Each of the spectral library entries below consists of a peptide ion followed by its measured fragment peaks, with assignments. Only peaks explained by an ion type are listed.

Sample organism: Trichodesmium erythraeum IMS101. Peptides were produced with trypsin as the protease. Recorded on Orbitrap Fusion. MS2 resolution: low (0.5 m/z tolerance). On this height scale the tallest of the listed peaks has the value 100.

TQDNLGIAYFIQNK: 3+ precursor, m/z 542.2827
mz 129.04 intensity 28 y1-H2O
mz 135.97 intensity 100 Y immonium
mz 261.01 intensity 55 y2
mz 317.00 intensity 17 a3
mz 371.11 intensity 37 y3-H2O
mz 389.14 intensity 45 y3
mz 459.09 intensity 28 b4
mz 502.18 intensity 51 y4
mz 503.11 intensity 18 y4 M+1
mz 572.11 intensity 19 b5
mz 649.23 intensity 52 y5
mz 812.38 intensity 46 y6
mz 883.36 intensity 27 y7
Match confidence: almost certain